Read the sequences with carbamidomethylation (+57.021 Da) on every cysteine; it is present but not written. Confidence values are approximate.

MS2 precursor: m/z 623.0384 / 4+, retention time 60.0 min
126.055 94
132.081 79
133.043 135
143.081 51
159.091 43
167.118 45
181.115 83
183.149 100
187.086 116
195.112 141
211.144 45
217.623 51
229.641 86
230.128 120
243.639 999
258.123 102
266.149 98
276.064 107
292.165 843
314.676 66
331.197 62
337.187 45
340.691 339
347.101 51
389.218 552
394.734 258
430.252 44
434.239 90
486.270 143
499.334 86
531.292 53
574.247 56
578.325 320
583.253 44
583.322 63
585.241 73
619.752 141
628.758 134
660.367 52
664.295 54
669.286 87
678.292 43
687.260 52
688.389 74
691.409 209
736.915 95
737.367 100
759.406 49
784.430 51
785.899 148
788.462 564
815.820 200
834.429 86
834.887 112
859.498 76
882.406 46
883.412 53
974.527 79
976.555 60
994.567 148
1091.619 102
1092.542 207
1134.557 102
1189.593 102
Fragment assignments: 788.462 y7+, 578.325 y5+, 394.734 y7++, 691.409 y6+, 815.820 b13++, 619.752 b10-H2O++, 133.043 imm. C(cam), 628.758 b10++, 230.128 a2+, 258.123 b2+, 1134.557 y10+, 669.286 b11-H2O++, 974.527 y9+, 859.498 y8+, 585.241 b9++, 347.101 internal CDA, 430.252 y8++, 678.292 b11++, 159.091 imm. W
Best match: AWCVHHFACSVCDAPLSTRSK, 90%
Modified residues: only the fixed ones
Formula: C106H161N33O31S3
Mass error: +1.9 ppm
Matched intensity: 31%
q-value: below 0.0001
Protein: LIM domain-containing protein (LOC113496330, A0A7E5VSH9)
Species: Trichoplusia ni
Observed mass: 2488.124 Da

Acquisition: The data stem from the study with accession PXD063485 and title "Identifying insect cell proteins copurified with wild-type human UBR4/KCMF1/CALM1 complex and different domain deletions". The sample was obtained from Trichoplusia ni. Sample details: strain: High Five cells; material: purified recombinant human UBR4/KCMF1/CALM1 complex with copurified insect proteins; extract: HisTrap affinity and size-exclusion purification. Digestion: trypsin. Measured on Orbitrap Exploris 480 (HCD).